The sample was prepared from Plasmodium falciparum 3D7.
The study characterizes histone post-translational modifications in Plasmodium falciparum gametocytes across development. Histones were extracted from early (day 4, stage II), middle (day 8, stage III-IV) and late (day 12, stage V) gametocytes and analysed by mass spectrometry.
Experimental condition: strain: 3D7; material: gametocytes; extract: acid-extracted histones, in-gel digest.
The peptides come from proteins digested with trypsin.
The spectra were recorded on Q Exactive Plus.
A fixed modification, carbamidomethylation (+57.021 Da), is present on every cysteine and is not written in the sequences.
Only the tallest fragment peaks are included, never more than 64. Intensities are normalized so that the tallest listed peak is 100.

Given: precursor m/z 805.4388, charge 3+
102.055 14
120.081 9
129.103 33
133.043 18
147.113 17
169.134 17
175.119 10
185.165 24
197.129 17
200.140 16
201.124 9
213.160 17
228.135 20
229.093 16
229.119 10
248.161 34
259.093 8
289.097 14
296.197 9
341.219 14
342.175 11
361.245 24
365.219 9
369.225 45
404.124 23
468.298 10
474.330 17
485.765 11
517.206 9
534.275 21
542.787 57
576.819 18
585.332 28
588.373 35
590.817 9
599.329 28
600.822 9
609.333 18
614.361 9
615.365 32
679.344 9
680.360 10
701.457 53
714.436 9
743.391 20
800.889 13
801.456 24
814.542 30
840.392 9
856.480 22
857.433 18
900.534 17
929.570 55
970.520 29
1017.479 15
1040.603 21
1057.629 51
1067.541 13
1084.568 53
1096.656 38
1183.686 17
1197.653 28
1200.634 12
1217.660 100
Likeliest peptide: KKVEEELNNICQDILNLLTK (confidence 0.99)
Modifications: only the fixed ones | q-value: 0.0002 | From protein: 14-3-3 protein I (14-3-3I, C0H4V6) | Species: Plasmodium falciparum | Measured neutral mass: 2413.295 Da | Order not fixed by the main ion series: V3-E6
Assigned peaks: immonium E (102.055) | b2²⁺ (129.103) | immonium C(cam) (133.043) | y1 (147.113) | LN-CO internal (200.140) | VE-CO internal (201.124) | LN internal (228.135) | NN internal (229.093) | VE internal (229.119) | y2 (248.161) | EE internal (259.093) | CQ internal (289.097) | ILN internal (341.219) | LNN internal (342.175) | y3 (361.245) | CQD internal (404.124) | y4 (474.330) | b8²⁺ (485.765) | ICQD internal (517.206) | b9-NH3²⁺ (534.275) | b9²⁺ (542.787) | y5 (588.373) | b10-NH3²⁺ (590.817) | b10²⁺ (599.329) | y10-NH3²⁺ (600.822) | y10²⁺ (609.333) | b11²⁺ (679.344) | y6 (701.457) | b6 (743.391) | b13²⁺ (800.889) | y7 (814.542) | b7 (856.480) | b14²⁺ (857.433) | y8 (929.570) | b8 (970.520) | y9-NH3 (1040.603) | y9 (1057.629) | b9-NH3 (1067.541) | b9 (1084.568) | b10 (1197.653) | y10-NH3 (1200.634) | y10 (1217.660)